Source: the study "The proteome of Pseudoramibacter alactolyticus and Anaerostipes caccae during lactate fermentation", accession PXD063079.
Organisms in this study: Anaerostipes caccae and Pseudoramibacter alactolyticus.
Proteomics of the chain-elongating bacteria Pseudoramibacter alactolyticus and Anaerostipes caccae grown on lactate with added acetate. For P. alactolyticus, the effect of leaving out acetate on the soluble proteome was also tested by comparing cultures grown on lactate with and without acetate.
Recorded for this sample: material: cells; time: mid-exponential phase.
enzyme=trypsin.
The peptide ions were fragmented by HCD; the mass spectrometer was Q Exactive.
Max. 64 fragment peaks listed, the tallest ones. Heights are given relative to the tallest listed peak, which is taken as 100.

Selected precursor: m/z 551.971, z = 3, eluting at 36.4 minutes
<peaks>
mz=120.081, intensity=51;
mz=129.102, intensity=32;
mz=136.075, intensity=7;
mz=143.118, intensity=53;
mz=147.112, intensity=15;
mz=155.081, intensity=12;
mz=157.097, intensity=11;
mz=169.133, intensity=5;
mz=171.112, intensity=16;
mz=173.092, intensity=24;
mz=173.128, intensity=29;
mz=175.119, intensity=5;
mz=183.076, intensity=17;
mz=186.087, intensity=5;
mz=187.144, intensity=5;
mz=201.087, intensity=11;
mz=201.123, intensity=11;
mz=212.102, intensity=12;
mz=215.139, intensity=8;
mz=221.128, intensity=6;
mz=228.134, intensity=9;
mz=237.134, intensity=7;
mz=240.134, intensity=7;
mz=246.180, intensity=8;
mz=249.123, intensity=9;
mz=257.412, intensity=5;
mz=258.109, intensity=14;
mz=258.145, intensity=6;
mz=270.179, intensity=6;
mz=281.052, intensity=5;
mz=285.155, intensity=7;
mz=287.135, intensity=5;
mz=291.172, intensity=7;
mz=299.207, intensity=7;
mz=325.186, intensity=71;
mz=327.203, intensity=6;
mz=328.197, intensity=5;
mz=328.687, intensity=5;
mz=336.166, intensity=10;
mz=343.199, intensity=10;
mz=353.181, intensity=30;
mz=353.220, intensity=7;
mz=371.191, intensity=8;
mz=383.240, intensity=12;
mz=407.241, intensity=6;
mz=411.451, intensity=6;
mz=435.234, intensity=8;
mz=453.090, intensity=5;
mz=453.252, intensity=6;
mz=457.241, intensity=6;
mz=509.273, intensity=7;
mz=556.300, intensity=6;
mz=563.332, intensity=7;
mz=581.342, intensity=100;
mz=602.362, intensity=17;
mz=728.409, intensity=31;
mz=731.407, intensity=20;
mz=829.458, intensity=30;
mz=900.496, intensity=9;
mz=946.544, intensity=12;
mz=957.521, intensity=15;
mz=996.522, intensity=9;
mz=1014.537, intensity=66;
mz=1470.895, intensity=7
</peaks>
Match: EAGIVGLGGATFPTHVK
Probability: 99%
Formula: C75H120N20O22 | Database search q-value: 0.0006 | Source protein: Ion-translocating oxidoreductase complex subunit C (rnfC, E6MFT2) | Taxon: Pseudoramibacter alactolyticus | Neutral mass: 1652.891 Da | Residues whose order the peaks leave open: E1-A2, V5-L7, P13-T14
Fragment matches: 120.081 = imm(F), 129.102 = y1-H2O, 143.118 = internal-GI-CO, 147.112 = y1, 157.097 = internal-VG, 171.112 = internal-GI, 173.092 = a2, 183.076 = b2-H2O, 186.087 = internal-GGA, 201.087 = b2, 221.128 = internal-TF-CO, 228.134 = internal-GLG, 237.134 = internal-HV, 246.180 = y2, 249.123 = internal-TF, 258.109 = b3, 270.179 = internal-GIV, 285.155 = internal-GLGG, 287.135 = internal-GGAT, 291.172 = y5 2+, 327.203 = internal-GIVG, 336.166 = internal-PTH, 343.199 = a4, 353.181 = b4-H2O, 371.191 = b4, 383.240 = y3, 435.234 = internal-PTHV, 509.273 = b6-H2O, 563.332 = y5-H2O, 581.342 = y5, 728.409 = y6, 829.458 = y7, 900.496 = y8, 957.521 = y9, 996.522 = y10-H2O, 1014.537 = y10